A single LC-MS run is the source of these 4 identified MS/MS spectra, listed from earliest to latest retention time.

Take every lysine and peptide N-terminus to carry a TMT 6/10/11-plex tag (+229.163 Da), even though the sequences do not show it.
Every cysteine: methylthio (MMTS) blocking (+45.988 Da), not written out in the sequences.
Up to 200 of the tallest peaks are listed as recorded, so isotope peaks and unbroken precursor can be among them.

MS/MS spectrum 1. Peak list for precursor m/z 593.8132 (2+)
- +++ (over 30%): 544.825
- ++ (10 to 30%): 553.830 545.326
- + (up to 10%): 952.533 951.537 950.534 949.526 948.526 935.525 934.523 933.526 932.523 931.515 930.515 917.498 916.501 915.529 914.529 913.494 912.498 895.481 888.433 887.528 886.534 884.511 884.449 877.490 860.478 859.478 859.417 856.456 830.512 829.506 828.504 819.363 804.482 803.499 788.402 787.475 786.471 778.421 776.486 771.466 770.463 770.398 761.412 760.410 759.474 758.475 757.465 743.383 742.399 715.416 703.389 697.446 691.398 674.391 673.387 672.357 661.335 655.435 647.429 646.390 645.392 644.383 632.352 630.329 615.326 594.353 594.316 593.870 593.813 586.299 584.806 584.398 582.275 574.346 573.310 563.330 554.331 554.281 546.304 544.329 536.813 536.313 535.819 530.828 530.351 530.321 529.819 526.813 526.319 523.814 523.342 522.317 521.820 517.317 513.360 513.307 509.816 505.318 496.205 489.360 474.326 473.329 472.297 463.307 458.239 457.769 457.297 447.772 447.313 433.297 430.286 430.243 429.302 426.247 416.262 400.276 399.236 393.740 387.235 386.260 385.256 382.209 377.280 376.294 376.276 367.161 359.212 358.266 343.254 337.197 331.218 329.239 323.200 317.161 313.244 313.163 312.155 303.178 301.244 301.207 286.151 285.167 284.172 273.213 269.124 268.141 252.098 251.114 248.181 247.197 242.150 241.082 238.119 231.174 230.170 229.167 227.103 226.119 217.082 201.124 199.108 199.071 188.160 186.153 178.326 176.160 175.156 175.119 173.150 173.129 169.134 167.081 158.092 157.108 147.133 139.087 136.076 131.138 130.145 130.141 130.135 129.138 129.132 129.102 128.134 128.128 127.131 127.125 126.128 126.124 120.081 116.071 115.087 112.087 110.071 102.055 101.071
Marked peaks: 175.119 [y_1+ +R], 303.178 [y_2+ +Q], 416.262 [y_3+ +L], 563.330 [y_4+ +F], 329.239 [b_1+ +V], 386.260 [b_2+ +G], 457.297 [b_3+ +A], 884.449 [b_6+ +S[Phospho]FL], 157.108 [y_1-H2O+], 158.092 [y_1-NH3+], 285.167 [y_2-H2O+], 286.151 [y_2-NH3+], 399.236 [y_3-NH3+], 546.304 [y_4-NH3+], 632.352 [y_5-H3PO4+], 703.389 [y_6-H3PO4+], 760.410 [y_7-H3PO4+], 526.319 [b_4-H3PO4+], 673.387 [b_5-H3PO4+], 786.471 [b_6-H3PO4+], 914.529 [b_7-H3PO4+], 301.244 [a_1+], 358.266 [a_2+], 429.302 [a_3+], 856.456 [a_6+], 544.825 [precursor-H3PO4++], 584.806 [precursor-H2O++], 593.813 [precursor++], 242.150 [int. LQ], 101.071 [imm Q], 112.087 [imm R-NH3], 120.081 [imm F], 230.170 [cleaved tag], 126.124 [tag reporter], 126.128 [tag reporter], 127.125 [tag reporter], 127.131 [tag reporter], 128.128 [tag reporter], 128.134 [tag reporter], 129.132 [tag reporter], 129.138 [tag reporter], 130.135 [tag reporter], 130.141 [tag reporter], 130.145 [tag reporter], 131.138 [tag reporter], 231.174 [cleaved tag iso1], 545.326 [precursor-H3PO4++ iso1], 594.316 [precursor++ iso1], 674.391 [b_5-H3PO4+ iso1], 761.412 [y_7-H3PO4+ iso1], 787.475 [b_6-H3PO4+ iso1], 915.529 [b_7-H3PO4+ iso1]
Putative peptide: VGAS[Phospho]FLQR (confidence 99%)
Chemical formula: C47[13C]4H85N13[15N]O16P; Theoretical neutral mass: 1185.6110 Da; Backbone bonds with an ion: 7 of 7; From protein: Aspartate aminotransferase, mitochondrial (Got2, P05202); Measured neutral mass: 1185.612 Da

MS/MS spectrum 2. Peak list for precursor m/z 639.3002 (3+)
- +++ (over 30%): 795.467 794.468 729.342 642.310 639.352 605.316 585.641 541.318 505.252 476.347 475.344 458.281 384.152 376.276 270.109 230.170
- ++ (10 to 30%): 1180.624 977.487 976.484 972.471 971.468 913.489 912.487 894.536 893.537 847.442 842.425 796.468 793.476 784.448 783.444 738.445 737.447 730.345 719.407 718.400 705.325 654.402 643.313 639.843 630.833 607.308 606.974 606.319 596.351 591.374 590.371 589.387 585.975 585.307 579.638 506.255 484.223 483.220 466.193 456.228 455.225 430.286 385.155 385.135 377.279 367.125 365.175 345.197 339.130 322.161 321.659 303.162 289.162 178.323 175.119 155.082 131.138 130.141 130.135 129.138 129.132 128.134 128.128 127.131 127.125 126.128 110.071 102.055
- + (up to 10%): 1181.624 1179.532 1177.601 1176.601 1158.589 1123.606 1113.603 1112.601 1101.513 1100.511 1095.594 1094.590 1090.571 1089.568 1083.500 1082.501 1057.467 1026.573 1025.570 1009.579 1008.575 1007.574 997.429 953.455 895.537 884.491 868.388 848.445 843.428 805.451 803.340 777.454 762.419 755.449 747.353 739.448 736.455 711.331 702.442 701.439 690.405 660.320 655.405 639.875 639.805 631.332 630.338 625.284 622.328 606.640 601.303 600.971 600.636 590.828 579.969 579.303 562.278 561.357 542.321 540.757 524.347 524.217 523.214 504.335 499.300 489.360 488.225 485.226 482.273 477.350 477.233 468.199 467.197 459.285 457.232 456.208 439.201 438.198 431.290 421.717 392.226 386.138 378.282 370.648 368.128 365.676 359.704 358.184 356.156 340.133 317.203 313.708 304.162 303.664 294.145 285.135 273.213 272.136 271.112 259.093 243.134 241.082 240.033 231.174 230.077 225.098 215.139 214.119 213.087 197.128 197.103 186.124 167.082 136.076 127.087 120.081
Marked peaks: 175.119 [y_1+ +R], 289.162 [y_2+ +N], 370.648 [y_5++ +HFS[Phospho]], 345.197 [b_1+ +D], 458.281 [b_2+ +I], 605.316 [b_3+ +M[Oxidation]], 718.400 [b_4+ +I], 847.442 [b_5+ +E], 976.484 [b_6+ +E], 1089.568 [b_7+ +L], 1176.601 [b_8+ +S], 272.136 [y_2-NH3+], 358.184 [y_3-H3PO4+], 505.252 [y_4-H3PO4+], 642.310 [y_5-H3PO4+], 321.659 [y_5-H3PO4++], 729.342 [y_6-H3PO4+], 365.175 [y_6-H3PO4++], 842.425 [y_7-H3PO4+], 421.717 [y_7-H3PO4++], 971.468 [y_8-H3PO4+], 1100.511 [y_9-H3PO4+], 541.318 [b_3-CH4SO+], 654.402 [b_4-CH4SO+], 783.444 [b_5-CH4SO+], 912.487 [b_6-CH4SO+], 1025.570 [b_7-CH4SO+], 1112.601 [b_8-CH4SO+], 1158.589 [b_8-H2O+], 317.203 [a_1+], 430.286 [a_2+], 690.405 [a_4+], 606.640 [precursor-H3PO4+++], 102.055 [imm E], 110.071 [imm H], 120.081 [imm F], 230.170 [cleaved tag], 126.128 [tag reporter], 127.125 [tag reporter], 127.131 [tag reporter], 128.128 [tag reporter], 128.134 [tag reporter], 129.132 [tag reporter], 129.138 [tag reporter], 130.135 [tag reporter], 130.141 [tag reporter], 131.138 [tag reporter], 231.174 [cleaved tag iso1], 322.161 [y_5-H3PO4++ iso1], 365.676 [y_6-H3PO4++ iso1], 431.290 [a_2+ iso1], 459.285 [b_2+ iso1], 506.255 [y_4-H3PO4+ iso1], 542.321 [b_3-CH4SO+ iso1], 606.319 [b_3+ iso1], 643.313 [y_5-H3PO4+ iso1], 655.405 [b_4-CH4SO+ iso1], 719.407 [b_4+ iso1], 730.345 [y_6-H3PO4+ iso1], 784.448 [b_5-CH4SO+ iso1], 843.428 [y_7-H3PO4+ iso1], 848.445 [b_5+ iso1], 913.489 [b_6-CH4SO+ iso1], 972.471 [y_8-H3PO4+ iso1], 977.487 [b_6+ iso1], 1026.573 [b_7-CH4SO+ iso1], 1090.571 [b_7+ iso1], 1101.513 [y_9-H3PO4+ iso1], 1113.603 [b_8-CH4SO+ iso1], 1177.601 [b_8+ iso1]
Putative peptide: DIM[Oxidation]IEELSHFS[Phospho]NR (confidence 99%)
Chemical formula: C76[13C]4H128N20[15N]O29PS; Theoretical neutral mass: 1914.8750 Da; Backbone bonds with an ion: 10 of 12; From protein: Myozenin-2 (Myoz2, Q9JJW5); Measured neutral mass: 1914.879 Da

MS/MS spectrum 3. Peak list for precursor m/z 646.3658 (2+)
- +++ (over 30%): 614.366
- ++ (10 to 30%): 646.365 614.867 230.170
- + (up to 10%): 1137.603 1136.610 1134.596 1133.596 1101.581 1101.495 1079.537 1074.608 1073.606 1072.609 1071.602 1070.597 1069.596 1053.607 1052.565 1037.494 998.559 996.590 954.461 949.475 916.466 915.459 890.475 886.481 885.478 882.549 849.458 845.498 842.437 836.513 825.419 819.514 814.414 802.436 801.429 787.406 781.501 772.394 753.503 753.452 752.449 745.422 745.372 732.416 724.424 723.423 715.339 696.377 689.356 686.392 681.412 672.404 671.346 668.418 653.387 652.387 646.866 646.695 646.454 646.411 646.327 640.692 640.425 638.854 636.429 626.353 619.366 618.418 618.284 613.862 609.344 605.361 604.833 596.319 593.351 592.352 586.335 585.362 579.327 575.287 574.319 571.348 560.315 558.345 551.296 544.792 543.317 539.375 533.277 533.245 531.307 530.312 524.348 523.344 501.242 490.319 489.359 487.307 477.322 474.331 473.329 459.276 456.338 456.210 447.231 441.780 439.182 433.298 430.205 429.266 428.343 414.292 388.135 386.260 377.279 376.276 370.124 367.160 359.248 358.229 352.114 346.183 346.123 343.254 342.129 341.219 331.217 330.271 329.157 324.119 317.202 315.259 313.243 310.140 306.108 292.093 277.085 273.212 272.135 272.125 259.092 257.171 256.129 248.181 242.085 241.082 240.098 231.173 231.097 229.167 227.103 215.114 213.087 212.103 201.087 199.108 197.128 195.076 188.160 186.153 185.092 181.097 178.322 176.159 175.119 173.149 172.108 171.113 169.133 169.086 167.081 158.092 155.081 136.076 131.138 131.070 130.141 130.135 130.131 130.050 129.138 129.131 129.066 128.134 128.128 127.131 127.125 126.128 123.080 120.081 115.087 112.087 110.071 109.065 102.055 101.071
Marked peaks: 175.119 [y_1+ +R], 346.183 [y_4+ +GGG], 447.231 [y_5+ +T], 560.315 [y_6+ +L], 689.356 [y_7+ +E], 949.475 [y_9+ +IM[Oxidation]], 343.254 [b_1+ +L], 456.338 [b_2+ +I], 732.416 [b_4+ +M[Oxidation]E], 845.498 [b_5+ +L], 158.092 [y_1-NH3+], 215.114 [y_2-NH3+], 272.135 [y_3-NH3+], 329.157 [y_4-NH3+], 430.205 [y_5-NH3+], 671.346 [y_7-H2O+], 772.394 [y_8-CH4SO+], 885.478 [y_9-CH4SO+], 539.375 [b_3-CH4SO+], 585.362 [b_3-H2O+], 668.418 [b_4-CH4SO+], 781.501 [b_5-CH4SO+], 882.549 [b_6-CH4SO+], 996.590 [b_8-CH4SO+], 1053.607 [b_9-CH4SO+], 315.259 [a_1+], 428.343 [a_2+], 614.366 [precursor-CH4SO++], 646.365 [precursor++], 102.055 [imm E], 112.087 [imm R-NH3], 230.170 [cleaved tag], 126.128 [tag reporter], 127.125 [tag reporter], 127.131 [tag reporter], 128.128 [tag reporter], 128.134 [tag reporter], 129.131 [tag reporter], 129.138 [tag reporter], 130.131 [tag reporter], 130.135 [tag reporter], 130.141 [tag reporter], 131.138 [tag reporter], 231.173 [cleaved tag iso1], 614.867 [precursor-CH4SO++ iso1], 886.481 [y_9-CH4SO+ iso1]
Putative peptide: LIM[Oxidation]ELTGGGR (confidence 90%)
Chemical formula: C52[13C]4H99N14[15N]O17S; Theoretical neutral mass: 1290.7169 Da; Backbone bonds with an ion: 7 of 9; From protein: Myozenin-1 (Myoz1, Q9JK37); Measured neutral mass: 1290.717 Da

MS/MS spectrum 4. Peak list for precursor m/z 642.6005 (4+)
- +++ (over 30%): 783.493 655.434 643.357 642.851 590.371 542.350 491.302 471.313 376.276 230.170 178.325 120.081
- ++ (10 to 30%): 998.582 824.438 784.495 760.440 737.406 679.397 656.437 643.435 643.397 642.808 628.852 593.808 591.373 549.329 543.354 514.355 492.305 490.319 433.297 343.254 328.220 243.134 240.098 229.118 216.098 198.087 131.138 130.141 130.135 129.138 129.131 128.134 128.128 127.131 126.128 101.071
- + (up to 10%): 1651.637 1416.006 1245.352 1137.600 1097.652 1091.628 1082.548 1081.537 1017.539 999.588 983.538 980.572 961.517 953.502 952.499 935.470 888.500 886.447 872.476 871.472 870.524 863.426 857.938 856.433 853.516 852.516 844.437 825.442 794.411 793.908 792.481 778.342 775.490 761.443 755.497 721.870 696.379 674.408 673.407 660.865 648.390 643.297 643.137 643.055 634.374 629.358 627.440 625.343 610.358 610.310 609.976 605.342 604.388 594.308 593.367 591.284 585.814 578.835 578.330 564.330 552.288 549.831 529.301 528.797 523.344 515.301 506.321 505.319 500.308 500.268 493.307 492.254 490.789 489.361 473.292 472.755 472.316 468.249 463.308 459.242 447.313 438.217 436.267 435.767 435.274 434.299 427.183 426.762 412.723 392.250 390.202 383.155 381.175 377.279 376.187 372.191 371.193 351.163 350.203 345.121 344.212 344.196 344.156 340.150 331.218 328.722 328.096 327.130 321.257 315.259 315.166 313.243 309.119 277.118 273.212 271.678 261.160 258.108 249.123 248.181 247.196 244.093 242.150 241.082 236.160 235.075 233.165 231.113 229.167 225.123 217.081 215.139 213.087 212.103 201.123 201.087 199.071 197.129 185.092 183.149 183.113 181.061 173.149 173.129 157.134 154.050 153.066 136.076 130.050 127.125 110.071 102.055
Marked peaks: 376.276 [y_1+ +K], 491.302 [y_2+ +D], 590.371 [y_3+ +V], 737.406 [y_4+ +M[Oxidation]], 824.438 [y_5+ +S], 412.723 [y_5++], 952.499 [y_6+ +Q], 1081.537 [y_7+ +E], 343.254 [b_1+ +L], 471.313 [b_2+ +Q], 542.350 [b_3+ +A], 655.434 [b_4+ +L], 783.493 [b_5+ +Q], 870.524 [b_6+ +S], 998.582 [b_7+ +Q], 1097.652 [b_8+ +V], 473.292 [y_2-H2O+], 673.407 [y_4-CH4SO+], 760.440 [y_5-CH4SO+], 888.500 [y_6-CH4SO+], 935.470 [y_6-NH3+], 1017.539 [y_7-CH4SO+], 852.516 [b_6-H2O+], 980.572 [b_7-H2O+], 315.259 [a_1+], 514.355 [a_3+], 627.440 [a_4+], 755.497 [a_5+], 198.087 [int. QS-H2O], 201.123 [int. VE-CO], 215.139 [int. LE-CO], 216.098 [int. QS], 225.123 [int. LE-H2O], 229.118 [int. VE], 233.165 [int. FL-CO], 235.075 [int. SM[Oxidation]], 240.098 [int. EQ-H2O], 242.150 [int. LQ], 243.134 [int. LE], 249.123 [int. EF-CO], 258.108 [int. EQ], 261.160 [int. FL], 277.118 [int. EF], 315.166 [int. SQV], 344.156 [int. QSQ], 371.193 [int. LEQ], 372.191 [int. EFL-H2O], 376.187 [int. VEF], 390.202 [int. EFL], 101.071 [imm Q], 102.055 [imm E], 120.081 [imm F], 230.170 [cleaved tag], 126.128 [tag reporter], 127.125 [tag reporter], 127.131 [tag reporter], 128.128 [tag reporter], 128.134 [tag reporter], 129.131 [tag reporter], 129.138 [tag reporter], 130.135 [tag reporter], 130.141 [tag reporter], 131.138 [tag reporter], 377.279 [y_1+ iso1], 472.316 [b_2+ iso1], 492.305 [y_2+ iso1], 493.307 [y_2+ iso2], 543.354 [b_3+ iso1], 591.373 [y_3+ iso1], 656.437 [b_4+ iso1], 674.408 [y_4-CH4SO+ iso1], 761.443 [y_5-CH4SO+ iso1], 784.495 [b_5+ iso1], 825.442 [y_5+ iso1], 853.516 [b_6-H2O+ iso1], 953.502 [y_6+ iso1], 999.588 [b_7+ iso1], 1082.548 [y_7+ iso1]
Putative peptide: LQALQSQVEFLEQSM[Oxidation]VDK (confidence 99%)
Chemical formula: C107[13C]8H189N25[15N]2O36S; Theoretical neutral mass: 2566.3718 Da; Backbone bonds with an ion: 15 of 17; From protein: Unconventional myosin-XVIIIa (Myo18a, Q9JMH9); Measured neutral mass: 2566.373 Da

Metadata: The biological material was derived from Mus musculus. The sample: strain: C57BL/6J; material: quadriceps muscle; extract: TiO2 phosphopeptide enrichment (acetyl-lysine flow-through); sex: male; mixed groups: young, aged, aged + Corylin, pooled reference. The protein sample was treated with trypsin for digestion. The peptides were measured on Orbitrap Fusion Lumos.